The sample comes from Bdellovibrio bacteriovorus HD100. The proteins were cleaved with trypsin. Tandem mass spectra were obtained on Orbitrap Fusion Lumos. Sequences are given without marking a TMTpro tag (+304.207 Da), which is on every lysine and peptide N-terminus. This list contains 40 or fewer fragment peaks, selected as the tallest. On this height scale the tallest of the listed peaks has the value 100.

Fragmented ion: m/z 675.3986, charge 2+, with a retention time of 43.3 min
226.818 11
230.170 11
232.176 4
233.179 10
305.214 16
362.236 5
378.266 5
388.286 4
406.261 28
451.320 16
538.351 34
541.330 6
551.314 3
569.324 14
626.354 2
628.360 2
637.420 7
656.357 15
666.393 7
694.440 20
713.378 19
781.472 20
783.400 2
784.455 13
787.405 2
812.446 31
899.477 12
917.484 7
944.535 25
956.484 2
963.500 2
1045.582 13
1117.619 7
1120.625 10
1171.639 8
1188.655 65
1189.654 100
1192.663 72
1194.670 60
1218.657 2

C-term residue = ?
It is lysine (K).

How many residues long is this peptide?
7 amino acid residues.

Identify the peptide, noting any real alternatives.
* TYSGVSK [99%]

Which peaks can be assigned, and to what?
305.214  cleaved tag
378.266  a(1)
406.261  b(1)
451.320  y(1)
538.351  y(2)
541.330  a(2)
551.314  b(2)-H2O
569.324  b(2)
628.360  a(3)
637.420  y(3)
656.357  b(3)
666.393  p-H2O++
694.440  y(4)
713.378  b(4)
781.472  y(5)
784.455  a(5)
812.446  b(5)
899.477  b(6)
944.535  y(6)

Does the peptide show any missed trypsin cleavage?
None present.